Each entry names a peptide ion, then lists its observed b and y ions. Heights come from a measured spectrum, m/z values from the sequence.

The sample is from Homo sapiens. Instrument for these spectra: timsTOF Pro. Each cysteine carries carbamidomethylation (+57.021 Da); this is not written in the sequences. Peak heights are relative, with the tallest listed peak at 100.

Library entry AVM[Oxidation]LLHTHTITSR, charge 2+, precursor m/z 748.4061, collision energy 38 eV
476.283 100 <y4>, 318.148 94 <b3>, 815.437 79 <y7>, 431.232 71 <b4>, 681.375 69 <b6>
262.151 47 <y2>, 544.316 41 <b5>, 714.389 38 <y6>, 1020.530 36 <b9>, 363.199 36 <y3>
782.423 29 <b7>, 577.330 28 <y5>, 1065.580 23 <y9>, 952.496 19 <y8>, 1178.664 16 <y10>
919.482 15 <b8>

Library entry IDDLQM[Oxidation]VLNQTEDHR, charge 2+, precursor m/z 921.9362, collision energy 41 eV
1012.481 100 <y8>, 344.145 95 <b3>, 556.247 65 <y4>, 585.288 63 <b5>, 312.178 57 <y2>
899.397 48 <y7>, 831.392 36 <b7>

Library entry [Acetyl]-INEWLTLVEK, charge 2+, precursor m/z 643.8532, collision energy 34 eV
702.440 100 <y6>, 375.224 39 <y3>, 589.356 37 <y5>, 488.308 31 <y4>, 1017.562 28 <y8>
1131.604 26 <y9>, 888.519 25 <y7>, 276.155 25 <y2>, 270.145 24 <b2>, 399.187 24 <b3>
698.351 14 <b5>, 799.398 13 <b6>, 585.267 12 <b4>, 912.483 3 <b7>

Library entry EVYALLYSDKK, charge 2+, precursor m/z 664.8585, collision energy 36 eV
753.414 100 <y6>, 1100.599 71 <y9>, 937.535 54 <y8>, 866.498 54 <y7>, 640.330 53 <y5>
477.267 50 <y4>, 392.182 45 <b3>, 463.219 39 <b4>, 275.208 35 <y2>, 576.303 33 <b5>
229.118 28 <b2>, 689.387 13 <b6>, 852.450 13 <b7>, 390.235 6 <y3>

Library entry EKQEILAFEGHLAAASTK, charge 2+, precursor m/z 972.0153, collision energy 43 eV
548.304 100 <y6>, 515.246 84 <b4>, 628.330 72 <b5>, 258.145 67 <b2>, 741.414 63 <b6>
335.193 55 <y3>, 984.511 55 <y10>, 1695.870 52 <b16>, 812.451 51 <b7>, 406.230 45 <y4>
1131.579 26 <y11>, 1315.700 26 <y13>, 1466.764 22 <b13>, 1202.616 13 <y12>, 959.520 12 <b8>
1088.562 11 <b9>, 1282.643 11 <b11>

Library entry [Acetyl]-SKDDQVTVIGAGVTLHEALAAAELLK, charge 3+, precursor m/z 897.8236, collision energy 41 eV
616.257 100 <b5>, 938.549 97 <y19(2+)>, 690.398 73 <y13(2+)>, 768.443 72 <y15(2+)>, 832.436 71 <b16(2+)>
583.332 67 <y11(2+)>, 715.326 67 <b6>, 832.473 62 <y17(2+)>, 488.199 61 <b4>, 258.145 54 <b2>
458.225 54 <b8(2+)>, 543.277 53 <b10(2+)>, 573.361 53 <y5>, 1160.150 53 <y23(2+)>, 989.073 52 <y20(2+)>
1028.526 52 <b9>, 260.197 51 <y2>, 1165.658 50 <y11>, 1060.055 47 <b21(2+)>, 373.281 46 <y3>
607.307 45 <b12(2+)>, 707.365 41 <b14(2+)>, 803.962 41 <y16(2+)>, 1038.607 41 <y21(2+)>, 1217.663 41 <y24(2+)>
1028.599 40 <y10>, 373.172 38 <b3>, 896.957 38 <b17(2+)>, 1102.636 38 <y22(2+)>, 899.556 37 <y9>
715.435 36 <y7>, 1156.584 36 <b11>, 816.373 34 <b7>, 1024.537 34 <b20(2+)>, 889.015 33 <y18(2+)>
915.442 33 <b8>, 1379.789 33 <y13>, 1160.095 27 <b23(2+)>, 1213.606 27 <b12>, 989.018 26 <b19(2+)>
502.324 24 <y4>, 644.398 23 <y6>, 828.519 19 <y8>, 1085.547 19 <b10>, 932.476 18 <b18(2+)>
1216.637 8 <b24(2+)>

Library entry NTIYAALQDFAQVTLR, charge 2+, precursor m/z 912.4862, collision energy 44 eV
634.320 100 <b6>, 563.282 77 <b5>, 616.378 73 <y5>, 488.319 61 <y4>, 216.098 43 <b2>
329.182 42 <b3>, 687.415 41 <y6>, 288.203 40 <y2>, 990.489 39 <b9>, 949.510 36 <y8>
1261.690 36 <y11>, 1077.569 30 <y9>, 747.404 30 <b7>, 1190.653 28 <y10>, 1332.727 26 <y12>
389.251 23 <y3>, 875.462 23 <b8>, 1208.595 14 <b11>, 1495.790 14 <y13>, 834.483 12 <y7>
492.245 11 <b4>, 1137.557 6 <b10>

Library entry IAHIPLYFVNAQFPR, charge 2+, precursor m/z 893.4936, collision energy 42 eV
322.187 100 <b3>, 435.271 93 <b4>, 1351.716 40 <y11>, 978.516 23 <y8>, 419.240 23 <y3>
831.447 22 <y7>, 532.324 19 <b5>, 645.408 18 <b6>, 1367.747 17 <b12>, 732.379 14 <y6>
1141.579 8 <y9>, 547.299 4 <y4>, 955.540 4 <b8>, 808.472 4 <b7>, 1254.663 4 <y10>
1464.800 4 <y12>

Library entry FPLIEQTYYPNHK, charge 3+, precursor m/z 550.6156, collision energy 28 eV
495.267 100 <y4>, 245.128 98 <b2>, 284.172 65 <y2>, 646.817 62 <y10(2+)>, 728.398 52 <b6>
471.297 48 <b4>, 358.213 47 <b3>, 658.331 37 <y5>, 829.445 33 <b7>, 821.394 24 <y6>
600.339 21 <b5>, 922.442 21 <y7>

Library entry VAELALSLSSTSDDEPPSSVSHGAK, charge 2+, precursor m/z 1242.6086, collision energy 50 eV
598.331 100 <y6>, 869.448 69 <y9>, 1095.543 58 <y11>, 499.262 46 <y5>, 684.393 46 <b7>
1325.597 46 <y13>, 412.230 38 <y4>, 685.363 38 <y7>, 484.277 37 <b5>, 971.541 36 <b10>
1600.708 33 <y16>, 1687.741 29 <y17>, 597.361 27 <b6>, 797.477 26 <b8>, 966.500 24 <y10>
413.239 22 <b4>, 1518.717 11 <b15>

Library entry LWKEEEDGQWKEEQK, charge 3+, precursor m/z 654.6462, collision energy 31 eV
831.884 100 <y13(2+)>, 767.836 51 <y12(2+)>, 533.257 47 <y4>, 275.171 45 <y2>, 574.273 42 <y9(2+)>
516.759 41 <y8(2+)>, 428.266 38 <b3>, 661.352 34 <y5>, 404.214 34 <y3>, 424.219 34 <y6(2+)>
847.431 32 <y6>, 908.413 30 <b14(2+)>, 300.171 29 <b2>, 488.248 29 <y7(2+)>, 638.794 28 <y10(2+)>
557.308 26 <b4>, 703.315 25 <y11(2+)>, 1115.500 21 <b9>, 815.393 21 <b6>, 844.384 19 <b13(2+)>
924.924 19 <y14(2+)>, 975.489 19 <y7>, 930.420 16 <b7>, 715.341 12 <b11(2+)>, 686.351 11 <b5>
987.442 11 <b8>, 1032.511 6 <y8>, 1147.538 5 <y9>, 1405.623 5 <y11>, 651.293 4 <b10(2+)>

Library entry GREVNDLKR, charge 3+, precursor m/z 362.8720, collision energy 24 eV
303.214 100 <y2>, 531.325 93 <y4>, 442.241 69 <b4>, 671.311 69 <b6>, 266.166 68 <y4(2+)>
343.172 62 <b3>, 556.284 59 <b5>, 214.130 58 <b2>, 416.298 45 <y3>, 645.368 22 <y5>